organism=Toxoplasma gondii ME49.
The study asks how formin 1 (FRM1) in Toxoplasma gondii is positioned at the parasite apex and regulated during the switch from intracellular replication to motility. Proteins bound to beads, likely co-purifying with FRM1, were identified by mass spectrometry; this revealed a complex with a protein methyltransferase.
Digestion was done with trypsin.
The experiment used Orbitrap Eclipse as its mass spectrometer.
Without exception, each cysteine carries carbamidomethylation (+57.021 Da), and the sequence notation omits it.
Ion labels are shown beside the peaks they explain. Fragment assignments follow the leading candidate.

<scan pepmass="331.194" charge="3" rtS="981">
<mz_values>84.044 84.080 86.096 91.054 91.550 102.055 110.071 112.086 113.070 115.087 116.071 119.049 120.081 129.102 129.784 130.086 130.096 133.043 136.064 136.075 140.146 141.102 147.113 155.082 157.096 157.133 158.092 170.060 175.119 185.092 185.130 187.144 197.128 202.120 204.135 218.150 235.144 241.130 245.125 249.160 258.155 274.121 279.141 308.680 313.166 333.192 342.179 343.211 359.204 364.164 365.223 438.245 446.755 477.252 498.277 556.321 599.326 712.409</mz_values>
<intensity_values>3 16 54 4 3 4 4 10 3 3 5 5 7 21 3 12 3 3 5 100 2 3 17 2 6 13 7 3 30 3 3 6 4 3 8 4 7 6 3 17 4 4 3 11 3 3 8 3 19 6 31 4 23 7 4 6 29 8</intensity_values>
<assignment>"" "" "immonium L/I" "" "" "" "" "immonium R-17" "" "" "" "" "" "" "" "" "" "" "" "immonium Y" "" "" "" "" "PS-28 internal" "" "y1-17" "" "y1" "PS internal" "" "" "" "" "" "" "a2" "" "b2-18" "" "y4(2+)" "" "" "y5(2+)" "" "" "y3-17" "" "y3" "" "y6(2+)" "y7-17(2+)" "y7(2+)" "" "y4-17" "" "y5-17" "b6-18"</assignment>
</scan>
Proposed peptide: VYLTRPSR
Certainty: near certain
Calculated monoisotopic mass: 990.5611 Da; Bond coverage: 6 of 7; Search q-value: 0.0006; From protein: Zinc knuckle protein (TGME49_248940, A0A125YP15); Position in protein: 36-43; Organism: Toxoplasma gondii; Precursor neutral mass: 990.560 Da